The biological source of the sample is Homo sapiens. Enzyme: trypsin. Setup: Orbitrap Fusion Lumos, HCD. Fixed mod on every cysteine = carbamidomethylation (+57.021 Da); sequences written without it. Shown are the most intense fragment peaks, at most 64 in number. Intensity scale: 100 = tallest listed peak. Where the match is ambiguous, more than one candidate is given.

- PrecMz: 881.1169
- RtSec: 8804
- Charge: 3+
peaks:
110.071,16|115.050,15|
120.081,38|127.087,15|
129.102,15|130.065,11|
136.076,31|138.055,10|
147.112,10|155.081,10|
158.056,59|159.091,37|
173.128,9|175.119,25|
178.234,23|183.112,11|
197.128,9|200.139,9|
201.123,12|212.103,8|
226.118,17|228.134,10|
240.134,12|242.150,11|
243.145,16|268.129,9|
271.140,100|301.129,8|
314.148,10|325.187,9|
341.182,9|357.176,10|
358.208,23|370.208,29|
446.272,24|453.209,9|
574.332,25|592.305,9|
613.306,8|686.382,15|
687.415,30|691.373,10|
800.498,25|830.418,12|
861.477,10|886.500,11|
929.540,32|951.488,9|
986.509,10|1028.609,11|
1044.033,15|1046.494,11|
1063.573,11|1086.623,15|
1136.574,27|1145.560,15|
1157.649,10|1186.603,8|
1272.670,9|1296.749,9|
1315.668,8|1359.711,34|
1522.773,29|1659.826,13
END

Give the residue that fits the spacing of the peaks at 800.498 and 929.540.
With a residue mass of 129.043, glutamate (E) matches the gap of 129.042.

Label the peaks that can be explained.
y1 = 175.119, y4 = 446.272, y5 = 574.332, y6 = 687.415, y7 = 800.498, y8 = 929.540, y9 = 1028.609, y10 = 1157.649, y11 = 1272.670, y12 = 1359.711, y13 = 1522.773, y14 = 1659.826, y14(2+) = 830.418, y18(2+) = 986.509, y20(2+) = 1136.574, b1 = 158.056, b2 = 271.140, b3 = 370.208, a2 = 243.145, int IQ = 242.150, int WN = 301.129, int NAGA = 314.148, immonium H = 110.071, immonium Y = 136.076, immonium W = 159.091

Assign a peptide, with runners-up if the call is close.
[+43.0058]-NLVWNAGALHYSDEVEIIQGLTR
Confidence: fairly confident, 90%

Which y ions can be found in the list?
y1, y4, y5, y6, y7, y8, y9, y10, y11, y12, y13, y14, y18 and y20.